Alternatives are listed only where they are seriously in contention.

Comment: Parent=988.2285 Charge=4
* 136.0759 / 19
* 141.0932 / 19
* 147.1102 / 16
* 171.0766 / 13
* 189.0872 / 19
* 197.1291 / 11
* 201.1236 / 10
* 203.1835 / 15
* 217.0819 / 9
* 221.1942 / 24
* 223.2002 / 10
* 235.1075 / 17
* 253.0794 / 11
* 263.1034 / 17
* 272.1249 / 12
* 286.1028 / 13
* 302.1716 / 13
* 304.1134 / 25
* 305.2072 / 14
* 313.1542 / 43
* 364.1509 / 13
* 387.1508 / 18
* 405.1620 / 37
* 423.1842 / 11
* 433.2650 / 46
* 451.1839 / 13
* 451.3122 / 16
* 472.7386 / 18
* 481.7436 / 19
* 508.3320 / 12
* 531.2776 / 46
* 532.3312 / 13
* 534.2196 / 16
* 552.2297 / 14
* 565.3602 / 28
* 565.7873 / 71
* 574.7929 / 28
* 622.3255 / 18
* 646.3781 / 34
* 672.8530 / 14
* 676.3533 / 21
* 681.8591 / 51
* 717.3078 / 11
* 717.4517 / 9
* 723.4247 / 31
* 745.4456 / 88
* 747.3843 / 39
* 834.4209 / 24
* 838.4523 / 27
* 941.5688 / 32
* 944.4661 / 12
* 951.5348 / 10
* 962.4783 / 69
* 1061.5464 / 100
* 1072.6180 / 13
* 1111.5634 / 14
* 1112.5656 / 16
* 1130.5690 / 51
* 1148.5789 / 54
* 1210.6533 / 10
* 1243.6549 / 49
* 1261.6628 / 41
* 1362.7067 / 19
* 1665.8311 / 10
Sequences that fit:
1. (+304.21)-QVNVPVMTN(+0.98)N(+0.98)DC(+57.02)DSVYGIVGDGVVC(+57.02)IDGTGGK(+304.21) (confidence 45%)
2. (+304.21)-QVNVPVMTNN(+0.98)DC(+57.02)DSVYGIVGDGVVC(+57.02)IDGTGGK(+304.21) isolated at M+1 (confidence 15%)
3. (+304.21)-QVNVPVMTN(+0.98)NDC(+57.02)DSVYGIVGDGVVC(+57.02)IDGTGGK(+304.21) isolated at M+1 (confidence 15%)
4. other (confidence 25%)
Deamidation and a 13C precursor both add about 1 Da.
What each peak is for the first candidate:
451.31,y1 +K(+304.21)
508.33,y2 +G
565.36,y3 +G
723.42,y5 +GT
838.45,y6 +D
951.53,y7 +I
1111.56,y8 +C(+57.02)
1210.65,y9 +V
433.27,b1 +(+304.21)-Q
532.33,b2 +V
646.38,b3 +N
745.45,b4 +V
941.57,b6 +PV
1072.62,b7 +M
717.45,a4
136.08,Y immonium
1112.57,y8 isotope

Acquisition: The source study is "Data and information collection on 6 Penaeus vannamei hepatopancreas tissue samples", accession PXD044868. Taxonomy: Penaeus vannamei. The sample: material: hepatopancreas; treatment: white spot syndrome virus infection; time: 12 h post infection. Proteins were digested with trypsin. The spectra were recorded on Q Exactive HF.